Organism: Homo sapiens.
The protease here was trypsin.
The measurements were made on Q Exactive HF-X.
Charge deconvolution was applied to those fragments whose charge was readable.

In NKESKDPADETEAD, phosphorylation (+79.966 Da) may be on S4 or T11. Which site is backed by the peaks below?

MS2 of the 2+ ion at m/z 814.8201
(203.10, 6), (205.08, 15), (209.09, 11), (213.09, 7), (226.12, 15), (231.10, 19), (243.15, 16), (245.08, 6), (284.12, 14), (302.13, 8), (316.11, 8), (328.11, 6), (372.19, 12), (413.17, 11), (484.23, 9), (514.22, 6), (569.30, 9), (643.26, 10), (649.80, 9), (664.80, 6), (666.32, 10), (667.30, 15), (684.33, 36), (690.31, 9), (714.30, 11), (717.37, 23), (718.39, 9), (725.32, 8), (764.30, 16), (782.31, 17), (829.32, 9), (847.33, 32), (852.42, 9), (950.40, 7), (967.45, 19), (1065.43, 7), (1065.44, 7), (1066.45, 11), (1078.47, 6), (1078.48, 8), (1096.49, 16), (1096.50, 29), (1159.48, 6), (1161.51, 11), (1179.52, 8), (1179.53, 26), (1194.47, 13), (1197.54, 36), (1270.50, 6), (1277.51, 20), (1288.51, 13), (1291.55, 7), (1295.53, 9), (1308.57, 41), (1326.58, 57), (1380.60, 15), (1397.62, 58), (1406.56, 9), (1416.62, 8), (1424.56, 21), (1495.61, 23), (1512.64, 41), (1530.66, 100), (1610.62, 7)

Putting the modification on S4 matches b6 at 782.31, y8 at 847.33 and b10 at 1194.47; putting it on T11 does not. Position of the modification: S4. Written out: NKES[+79.9663]KDPADETEAD.

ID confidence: near certain
What each peak is: 203.10 -> ET-CO internal, 205.08 -> y2, 213.09 -> DP internal, 226.12 -> b2-NH3, 231.10 -> ET internal, 243.15 -> b2, 245.08 -> DE internal, 284.12 -> DPA internal, 302.13 -> TEA internal, 316.11 -> y3-H2O, 372.19 -> b3, 413.17 -> PADE internal, 484.23 -> b9-H3PO4^2+, 514.22 -> PADET internal, 569.30 -> b5-H3PO4, 643.26 -> PADETE internal, 684.33 -> b6-H3PO4, 764.30 -> b6-H2O, 782.31 -> b6, 829.32 -> y8-H2O, 847.33 -> y8, 852.42 -> b8-H3PO4, 950.40 -> b8, 967.45 -> b9-H3PO4, 1065.43 -> b9, 1096.49 -> b10-H3PO4, 1159.48 -> y11-H3PO4, 1194.47 -> b10, 1197.54 -> b11-H3PO4, 1277.51 -> b11-H2O, 1288.51 -> y12-H3PO4, 1295.53 -> b11, 1326.58 -> b12-H3PO4, 1397.62 -> b13-H3PO4, 1406.56 -> b12-H2O, 1416.62 -> y13-H3PO4, 1424.56 -> b12, 1495.61 -> b13